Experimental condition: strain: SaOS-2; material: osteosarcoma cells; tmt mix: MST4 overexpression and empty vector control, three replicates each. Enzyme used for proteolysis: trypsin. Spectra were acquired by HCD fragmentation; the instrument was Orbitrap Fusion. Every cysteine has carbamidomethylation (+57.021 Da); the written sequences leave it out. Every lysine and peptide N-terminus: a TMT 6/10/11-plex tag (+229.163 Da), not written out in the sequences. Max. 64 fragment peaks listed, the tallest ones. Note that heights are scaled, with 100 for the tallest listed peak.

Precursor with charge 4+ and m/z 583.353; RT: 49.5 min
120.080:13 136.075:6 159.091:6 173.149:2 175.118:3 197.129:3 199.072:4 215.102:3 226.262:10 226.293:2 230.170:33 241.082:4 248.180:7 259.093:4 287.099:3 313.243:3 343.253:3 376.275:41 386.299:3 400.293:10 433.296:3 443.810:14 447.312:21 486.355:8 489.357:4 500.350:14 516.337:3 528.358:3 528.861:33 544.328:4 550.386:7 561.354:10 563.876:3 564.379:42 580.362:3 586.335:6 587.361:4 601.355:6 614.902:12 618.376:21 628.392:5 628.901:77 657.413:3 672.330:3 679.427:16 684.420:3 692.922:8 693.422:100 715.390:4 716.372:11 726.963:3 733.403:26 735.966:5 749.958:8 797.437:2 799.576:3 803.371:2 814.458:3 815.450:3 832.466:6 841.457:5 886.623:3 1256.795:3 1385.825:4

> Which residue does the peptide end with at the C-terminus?
The residue is lysine (K).

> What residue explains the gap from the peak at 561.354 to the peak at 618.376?
Gap: 57.022 | Match: glycine (G) | Residue mass: 57.021

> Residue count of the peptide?
The peptide has 16 residues.

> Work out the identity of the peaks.
376.275 (y1+ +K) | 447.312 (y2+ +A) | 561.354 (y3+ +N) | 618.376 (y4+ +G) | 733.403 (y5+ +D) | 832.466 (y6+ +V) | 799.576 (b3+ +KLV) | 400.293 (b3++) | 443.810 (b4++ +S) | 500.350 (b5++ +I) | 528.861 (b6++ +G) | 564.379 (b7++ +A) | 1256.795 (b8+ +E) | 628.901 (b8++) | 1385.825 (b9+ +E) | 693.422 (b9++) | 749.958 (b10++ +I) | 544.328 (y3-NH3+) | 601.355 (y4-NH3+) | 715.390 (y5-H2O+) | 716.372 (y5-NH3+) | 814.458 (y6-H2O+) | 815.450 (y6-NH3+) | 684.420 (b9-H2O++) | 215.102 (int VD) | 241.082 (int EE-H2O) | 259.093 (int EE) | 287.099 (int DGN) | 230.170 (cleaved tag)

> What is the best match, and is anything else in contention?
* KLVSIGAEEIVDGNAK (confidence 0.99)

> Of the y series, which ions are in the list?
y1, y2, y3, y4, y5 and y6.

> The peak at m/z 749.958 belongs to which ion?
Identity of m/z 749.958: b10++ - the first 10 residues (KLVSIGAEEI), charge 2+.

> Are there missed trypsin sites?
1 in total, after K1.

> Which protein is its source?
Alpha-actinin-4 (ACTN4, O43707), residues 125 to 140.